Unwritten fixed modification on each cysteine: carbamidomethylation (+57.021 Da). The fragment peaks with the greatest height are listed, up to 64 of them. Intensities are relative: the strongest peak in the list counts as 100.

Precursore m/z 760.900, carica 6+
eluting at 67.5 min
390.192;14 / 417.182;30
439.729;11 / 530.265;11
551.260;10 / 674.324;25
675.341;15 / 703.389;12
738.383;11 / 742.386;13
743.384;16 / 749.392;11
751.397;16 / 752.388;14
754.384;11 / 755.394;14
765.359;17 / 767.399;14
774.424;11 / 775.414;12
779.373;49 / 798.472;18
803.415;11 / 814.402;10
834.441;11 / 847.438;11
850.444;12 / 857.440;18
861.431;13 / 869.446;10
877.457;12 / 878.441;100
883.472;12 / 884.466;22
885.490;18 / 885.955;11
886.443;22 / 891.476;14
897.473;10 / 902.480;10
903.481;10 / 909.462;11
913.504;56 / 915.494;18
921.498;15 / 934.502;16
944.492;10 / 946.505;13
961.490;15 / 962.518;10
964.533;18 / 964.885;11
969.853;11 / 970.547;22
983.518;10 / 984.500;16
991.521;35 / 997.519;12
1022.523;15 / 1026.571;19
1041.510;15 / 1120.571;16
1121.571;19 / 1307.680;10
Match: unidentified

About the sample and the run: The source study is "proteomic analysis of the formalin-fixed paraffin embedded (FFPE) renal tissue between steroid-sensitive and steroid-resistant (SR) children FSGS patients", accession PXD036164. Sample from Homo sapiens. enzyme=trypsin. Instrument = Q Exactive HF; fragmentation = HCD.